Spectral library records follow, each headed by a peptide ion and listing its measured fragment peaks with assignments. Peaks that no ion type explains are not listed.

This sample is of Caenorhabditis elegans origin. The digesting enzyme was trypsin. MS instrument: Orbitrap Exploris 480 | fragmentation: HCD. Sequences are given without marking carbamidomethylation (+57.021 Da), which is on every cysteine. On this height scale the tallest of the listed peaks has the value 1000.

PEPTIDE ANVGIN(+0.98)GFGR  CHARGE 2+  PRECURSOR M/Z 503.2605
• (820.426 278) "y8"
• (721.358 896) "y7"
• (704.338 28) "y7-NH3"
• (664.336 216) "y6"
• (647.310 15) "y6-NH3"
• (551.254 827) "y5"
• (534.225 62) "y5-NH3"
• (436.228 388) "y4"
• (419.202 15) "y4-NH3"
• (342.175 115) "b4"
• (332.674 25) "y6++"
• (325.149 155) "b4-NH3"
• (314.180 16) "a4"
• (285.154 90) "b3"
• (271.139 30) "int NVG"
• (268.128 26) "b3-NH3"
• (257.161 32) "a3"
• (215.113 23) "y2-NH3"
• (214.117 46) "int NV"
• (186.122 67) "int NV-CO"
• (186.086 1000) "b2"
• (175.118 44) "y1"
• (169.060 198) "b2-NH3"
• (158.092 75) "a2"
• (120.080 101) "immonium F"
Match confidence: 99%

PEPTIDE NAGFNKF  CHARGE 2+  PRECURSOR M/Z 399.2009
• (683.354 93) "y6"
• (612.312 340) "y5"
• (595.288 134) "y5-NH3"
• (555.295 134) "y4"
• (408.221 229) "y3"
• (391.200 84) "y3-NH3"
• (294.180 206) "y2"
• (243.144 298) "int NK"
• (243.112 85) "b3"
• (205.096 98) "int GF"
• (186.087 406) "b2"
• (169.060 105) "b2-NH3"
• (166.086 342) "y1"
• (158.091 1000) "a2"
• (120.080 738) "immonium F"
Match confidence: 99%